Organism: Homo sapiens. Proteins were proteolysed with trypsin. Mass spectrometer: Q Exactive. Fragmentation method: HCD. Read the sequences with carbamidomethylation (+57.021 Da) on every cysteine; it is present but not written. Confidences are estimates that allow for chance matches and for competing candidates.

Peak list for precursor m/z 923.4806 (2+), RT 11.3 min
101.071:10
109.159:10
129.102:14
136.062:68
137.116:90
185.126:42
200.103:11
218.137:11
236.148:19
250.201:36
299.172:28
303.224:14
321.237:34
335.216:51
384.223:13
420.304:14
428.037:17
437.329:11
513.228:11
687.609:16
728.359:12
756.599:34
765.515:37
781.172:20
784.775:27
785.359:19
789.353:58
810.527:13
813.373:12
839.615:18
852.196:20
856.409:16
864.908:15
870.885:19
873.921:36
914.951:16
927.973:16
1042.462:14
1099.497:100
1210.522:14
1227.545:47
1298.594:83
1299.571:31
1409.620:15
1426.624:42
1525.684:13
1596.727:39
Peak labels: Q immonium at 101.071, y1 at 185.126, b2 at 250.201, internal AVQ at 299.172, b3-18 at 303.224, b3 at 321.237, y3 at 384.223, b4 at 420.304, y9-17(2+) at 513.228, y7 at 856.409, p-17(2+) at 914.951, y9 at 1042.462, y10 at 1099.497, y11-17 at 1210.522, y11 at 1227.545, y12 at 1298.594, y13-17 at 1409.620
Sequences that fit: {"LK(+8)AVQAQGGESQQEAQR(+10)": "99%"}
Elemental formula: C62[13C]12H126N20[15N]6O28 | Backbone bonds with an ion: 10 of 16 | Protein match: Nuclear mitotic apparatus protein 1 (NUMA1, Q14980) | Location: 1572-1588 | Precursor neutral mass: 1844.947 Da | Order not fixed by the main ion series: L1-K2, G9-E10, S11-E14, A15-Q16